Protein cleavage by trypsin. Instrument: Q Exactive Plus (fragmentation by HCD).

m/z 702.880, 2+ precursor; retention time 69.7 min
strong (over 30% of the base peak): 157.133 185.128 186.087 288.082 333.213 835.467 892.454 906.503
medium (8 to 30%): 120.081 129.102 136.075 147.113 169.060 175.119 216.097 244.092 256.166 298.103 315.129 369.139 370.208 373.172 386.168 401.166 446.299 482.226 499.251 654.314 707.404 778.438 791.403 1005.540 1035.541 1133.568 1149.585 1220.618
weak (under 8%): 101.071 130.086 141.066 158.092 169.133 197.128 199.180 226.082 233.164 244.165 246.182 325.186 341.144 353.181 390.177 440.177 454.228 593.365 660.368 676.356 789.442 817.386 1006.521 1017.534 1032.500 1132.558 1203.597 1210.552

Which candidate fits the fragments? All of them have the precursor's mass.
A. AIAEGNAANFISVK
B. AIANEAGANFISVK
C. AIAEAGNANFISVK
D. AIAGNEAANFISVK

B, which is AIANEAGANFISVK.

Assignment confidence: confident
Annotated peaks: y1 (147.113), y2 (246.182), y3 (333.213), y4 (446.299), y5 (593.365), y6 (707.404), y7 (778.438), y8 (835.467), y9 (906.503), y10 (1035.541), y11 (1149.585), y12 (1220.618), b2 (185.128), b3 (256.166), b4 (370.208), b5 (499.251), y1-H2O (129.102), y1-NH3 (130.086), y10-H2O (1017.534), y11-NH3 (1132.558), y12-NH3 (1203.597), b4-NH3 (353.181), b5-NH3 (482.226), a2 (157.133), internal AN-CO (158.092), internal AN (186.087), internal NE-CO (216.097), internal NE-H2O (226.082), internal NE (244.092), internal ANE (315.129), internal ANEA (386.168), internal GANF (390.177), immonium F (120.081)
Probably co-isolated: DGDLITMDIEKR, charge 2, m/z 703.35; its peaks: y1 (175.119), b3 (288.082), b4 (401.166), y5 (660.368), y6 (791.403), y7 (892.454), y8 (1005.540)